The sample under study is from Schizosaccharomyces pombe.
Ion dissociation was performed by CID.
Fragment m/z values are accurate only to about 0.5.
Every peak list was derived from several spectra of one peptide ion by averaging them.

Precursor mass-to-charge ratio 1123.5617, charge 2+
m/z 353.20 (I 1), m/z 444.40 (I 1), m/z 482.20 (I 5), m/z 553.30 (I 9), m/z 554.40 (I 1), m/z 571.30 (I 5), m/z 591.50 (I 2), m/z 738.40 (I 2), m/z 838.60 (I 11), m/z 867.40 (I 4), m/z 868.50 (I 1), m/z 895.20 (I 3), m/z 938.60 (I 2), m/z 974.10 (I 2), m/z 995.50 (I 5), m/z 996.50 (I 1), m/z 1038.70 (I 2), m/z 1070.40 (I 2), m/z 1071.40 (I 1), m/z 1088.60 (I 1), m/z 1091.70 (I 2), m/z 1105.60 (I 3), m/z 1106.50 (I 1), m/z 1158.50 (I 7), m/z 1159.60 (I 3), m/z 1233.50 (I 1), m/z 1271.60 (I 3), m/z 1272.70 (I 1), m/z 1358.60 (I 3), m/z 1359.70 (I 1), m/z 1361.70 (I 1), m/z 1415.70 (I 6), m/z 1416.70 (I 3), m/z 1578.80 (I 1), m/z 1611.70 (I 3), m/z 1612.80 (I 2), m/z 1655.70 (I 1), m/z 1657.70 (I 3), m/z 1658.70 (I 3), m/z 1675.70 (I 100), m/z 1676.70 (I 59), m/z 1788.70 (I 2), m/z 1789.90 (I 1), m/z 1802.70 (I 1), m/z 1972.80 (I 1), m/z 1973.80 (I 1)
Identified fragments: y6 = 738.40, y7 +E = 867.40, y8 +Q = 995.50, y9 +Y = 1158.50, y10 +L = 1271.60, y11 +S = 1358.60, y12 +G = 1415.70, y14 +PY = 1675.70, y14++ = 838.60, y15++ +I = 895.20, y17++ +AS = 974.10, b6 = 571.30, b11 = 1088.60, b15 = 1655.70, y14-H2O = 1657.70, b4-H2O = 353.20, b6-H2O = 553.30, b11-H2O = 1070.40, b13-H2O = 1361.70, b6-H2O M+1 = 554.40, y7 M+1 = 868.50, y8 M+1 = 996.50, b11-H2O M+1 = 1071.40, y9 M+1 = 1159.60, y10 M+1 = 1272.70, y11 M+1 = 1359.70, y12 M+1 = 1416.70, y14 M+1 = 1676.70
Peptide: VAEASIPYGSLYQEM[Oxidation]FGLVR (near certain)
Share of listed intensity explained: 87%
Cleavages seen: 11 of 19
Protein: Pyruvate kinase (pyk1, Q10208)
Taxon: Schizosaccharomyces pombe